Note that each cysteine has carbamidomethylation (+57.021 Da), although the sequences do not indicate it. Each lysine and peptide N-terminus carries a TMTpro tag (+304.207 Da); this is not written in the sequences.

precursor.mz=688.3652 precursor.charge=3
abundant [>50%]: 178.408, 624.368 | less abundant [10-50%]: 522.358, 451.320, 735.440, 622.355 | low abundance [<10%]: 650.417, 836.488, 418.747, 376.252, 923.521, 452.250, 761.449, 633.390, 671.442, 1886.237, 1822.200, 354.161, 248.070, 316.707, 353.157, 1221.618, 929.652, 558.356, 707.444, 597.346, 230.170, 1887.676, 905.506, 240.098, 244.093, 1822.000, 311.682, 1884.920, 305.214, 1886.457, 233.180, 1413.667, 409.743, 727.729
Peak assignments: 305.21 = cleaved tag | 451.32 = y1 | 452.25 = b1 | 522.36 = y2 | 558.36 = b3-CH4SO | 622.36 = b3 | 633.39 = y3-NH3 | 650.42 = y3 | 671.44 = b4-CH4SO | 707.44 = a4 | 735.44 = b4 | 761.45 = y4-NH3 | 836.49 = b5 | 905.51 = b6-H2O | 923.52 = b6 | 1221.62 = b9-CH4SO | 1413.67 = b10
Assignment: M[Oxidation]LGITSCSDQQAK
Assignment confidence: firm, 99%
Next best: none found
Calculated monoisotopic mass: 2062.0684 Da | Precursor mass error: +2.6 ppm | Cleavages seen: 8 of 12 | Taxon: Homo sapiens | Order not shown by the fragments: L2-G3, C7-Q10

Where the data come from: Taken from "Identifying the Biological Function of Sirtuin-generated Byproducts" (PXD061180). The sample derives from Homo sapiens. The sample: strain: HCT116; material: cell lysate; extract: soluble fraction after 48-58 °C heat gradient; multiplexed treatments: water control, O-acetyl-ADP-ribose, ADP-ribose, nicotinamide, NAD, AMP (1 mM each). Enzymatic digestion was performed using trypsin. Mass spectrometer: Orbitrap Fusion Lumos. Fragmentation method: HCD.